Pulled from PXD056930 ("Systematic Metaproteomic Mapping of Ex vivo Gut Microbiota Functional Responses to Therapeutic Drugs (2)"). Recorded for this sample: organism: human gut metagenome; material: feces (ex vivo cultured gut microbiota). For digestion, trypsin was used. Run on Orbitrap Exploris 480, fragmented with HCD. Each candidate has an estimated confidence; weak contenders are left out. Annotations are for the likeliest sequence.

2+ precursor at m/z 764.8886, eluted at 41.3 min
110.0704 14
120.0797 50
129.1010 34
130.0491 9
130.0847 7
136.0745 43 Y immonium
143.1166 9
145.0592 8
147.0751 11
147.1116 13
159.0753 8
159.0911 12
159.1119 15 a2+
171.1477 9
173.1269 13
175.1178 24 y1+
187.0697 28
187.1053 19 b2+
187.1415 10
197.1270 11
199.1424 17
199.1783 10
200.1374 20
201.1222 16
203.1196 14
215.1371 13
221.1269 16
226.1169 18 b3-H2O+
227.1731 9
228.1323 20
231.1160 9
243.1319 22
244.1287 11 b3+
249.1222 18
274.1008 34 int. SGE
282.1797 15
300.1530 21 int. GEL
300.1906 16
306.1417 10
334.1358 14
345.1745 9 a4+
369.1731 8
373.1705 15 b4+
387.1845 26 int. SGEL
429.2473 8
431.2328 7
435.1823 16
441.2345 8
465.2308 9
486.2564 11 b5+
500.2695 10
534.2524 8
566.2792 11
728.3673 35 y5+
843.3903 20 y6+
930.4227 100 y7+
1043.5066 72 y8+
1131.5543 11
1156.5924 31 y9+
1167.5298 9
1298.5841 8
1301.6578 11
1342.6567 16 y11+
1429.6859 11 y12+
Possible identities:
  VSGELLSDYYNIR (confident, 99%)
Calculated mass: 1527.7569 Da; Mass error: +3.7 ppm; Intensity explained: 47%; Bonds covered: 9 of 12; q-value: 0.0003; Order not shown by the fragments: Y9-I12